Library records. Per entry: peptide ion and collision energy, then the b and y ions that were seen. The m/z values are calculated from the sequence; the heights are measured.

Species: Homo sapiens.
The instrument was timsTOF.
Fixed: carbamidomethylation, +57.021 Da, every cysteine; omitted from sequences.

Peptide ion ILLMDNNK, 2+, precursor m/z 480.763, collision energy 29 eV
227.175	45	b2
261.156	46	y2
586.327	46	b5
700.370	29	b6
734.350	100	y6
847.434	23	y7

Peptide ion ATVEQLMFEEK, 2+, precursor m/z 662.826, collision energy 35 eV
272.160	36	b3
276.155	58	y2
401.203	39	b4
405.198	63	y3
529.262	13	b5
552.266	100	y4
642.346	39	b6
683.307	47	y5
773.386	7	b7
796.391	73	y6
924.450	75	y7
1053.492	56	y8
1152.561	48	y9

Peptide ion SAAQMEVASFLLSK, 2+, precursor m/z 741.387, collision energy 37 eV
347.229	70	y3
460.313	77	y4
489.213	87	b5
607.381	49	y5
618.255	75	b6
694.413	58	y6
717.324	59	b7
765.451	52	y7
864.519	100	y8
875.393	44	b9
993.562	49	y9
1124.602	41	y10
1135.545	57	b11

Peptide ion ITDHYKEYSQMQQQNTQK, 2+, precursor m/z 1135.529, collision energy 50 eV
467.225	100	b4
746.379	28	y6
758.383	23	b6
874.438	43	y7
1137.521	38	b9
1640.770	35	y13